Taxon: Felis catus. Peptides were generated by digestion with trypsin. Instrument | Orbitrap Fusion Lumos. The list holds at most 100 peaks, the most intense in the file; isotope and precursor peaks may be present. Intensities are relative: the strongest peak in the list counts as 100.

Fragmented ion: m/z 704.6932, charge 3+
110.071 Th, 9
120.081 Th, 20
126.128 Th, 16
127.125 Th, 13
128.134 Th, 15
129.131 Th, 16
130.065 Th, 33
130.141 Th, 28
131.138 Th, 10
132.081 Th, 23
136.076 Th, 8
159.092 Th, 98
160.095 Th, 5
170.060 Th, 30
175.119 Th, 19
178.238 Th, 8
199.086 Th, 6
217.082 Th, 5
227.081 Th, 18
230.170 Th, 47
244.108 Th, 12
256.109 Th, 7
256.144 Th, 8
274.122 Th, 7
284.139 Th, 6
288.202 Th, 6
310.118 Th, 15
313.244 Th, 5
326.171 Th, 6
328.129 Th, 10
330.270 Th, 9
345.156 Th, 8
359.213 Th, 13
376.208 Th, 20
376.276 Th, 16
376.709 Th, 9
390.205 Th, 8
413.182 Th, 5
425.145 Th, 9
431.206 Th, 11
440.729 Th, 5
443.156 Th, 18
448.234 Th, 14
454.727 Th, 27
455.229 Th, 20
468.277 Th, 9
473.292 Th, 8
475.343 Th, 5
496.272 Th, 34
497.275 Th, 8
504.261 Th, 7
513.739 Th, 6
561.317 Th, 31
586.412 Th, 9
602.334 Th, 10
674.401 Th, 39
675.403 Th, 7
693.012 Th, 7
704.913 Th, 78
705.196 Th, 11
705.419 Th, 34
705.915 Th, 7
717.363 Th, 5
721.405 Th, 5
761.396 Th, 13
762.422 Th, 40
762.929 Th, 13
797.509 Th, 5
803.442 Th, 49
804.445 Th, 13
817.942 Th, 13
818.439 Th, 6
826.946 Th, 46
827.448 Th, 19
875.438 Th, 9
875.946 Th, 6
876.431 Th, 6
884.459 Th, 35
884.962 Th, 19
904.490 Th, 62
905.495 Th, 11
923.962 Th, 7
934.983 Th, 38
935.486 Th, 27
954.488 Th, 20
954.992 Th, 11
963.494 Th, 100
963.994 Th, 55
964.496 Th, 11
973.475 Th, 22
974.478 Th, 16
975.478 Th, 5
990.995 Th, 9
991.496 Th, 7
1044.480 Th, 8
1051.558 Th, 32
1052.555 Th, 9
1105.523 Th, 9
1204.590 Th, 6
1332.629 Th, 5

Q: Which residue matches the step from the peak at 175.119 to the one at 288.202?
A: The gap equals 113.083 and corresponds to leucine or isoleucine (L/I), which has a residue mass of 113.084.

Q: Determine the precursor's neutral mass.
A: Multiplying (m/z − 1.00728) by 3 gives a neutral mass of 2111.058 Da.

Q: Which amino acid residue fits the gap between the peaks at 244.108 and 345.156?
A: Gap 101.048: threonine (T), residue mass 101.048.

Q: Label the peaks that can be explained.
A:
* 175.119 = y1+ +R
* 288.202 = y2+ +L
* 448.234 = y3+ +C(+57.02)
* 561.317 = y4+ +L
* 674.401 = y5+ +I
* 803.442 = y6+ +E
* 904.490 = y7+ +T
* 1051.558 = y8+ +F
* 762.422 = y10++ +DK(+229.16)
* 826.946 = y11++ +E
* 884.459 = y12++ +D
* 934.983 = y13++ +T
* 963.494 = y14++ +G
* 244.108 = b2+ +WG
* 345.156 = b3+ +T
* 431.206 = y3-NH3+
* 817.942 = y11-H2O++
* 954.488 = y14-H2O++
* 1044.480 = b7-NH3+
* 217.082 = internal TD
* 274.122 = internal LC(+57.02)
* 473.292 = internal DK(+229.16)
* 602.334 = internal EDK(+229.16)
* 717.363 = internal DEDK(+229.16)
* 721.405 = internal DK(+229.16)FT
* 120.081 = Imm-F
* 159.092 = Imm-W
* 230.170 = tag ion
* 126.128 = tag reporter
* 127.125 = tag reporter
* 128.134 = tag reporter
* 129.131 = tag reporter
* 130.141 = tag reporter
* 131.138 = tag reporter
* 160.095 = Imm-W 13C
* 675.403 = y5+ 13C
* 762.929 = y10++ 13C
* 804.445 = y6+ 13C
* 818.439 = y11-H2O++ 13C
* 827.448 = y11++ 13C
* 884.962 = y12++ 13C
* 905.495 = y7+ 13C
* 935.486 = y13++ 13C
* 954.992 = y14-H2O++ 13C
* 963.994 = y14++ 13C
* 964.496 = y14++ 13C2
* 1052.555 = y8+ 13C

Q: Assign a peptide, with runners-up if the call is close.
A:
  WGTDEDK(+229.16)FTEILC(+57.02)LR, secure, 99%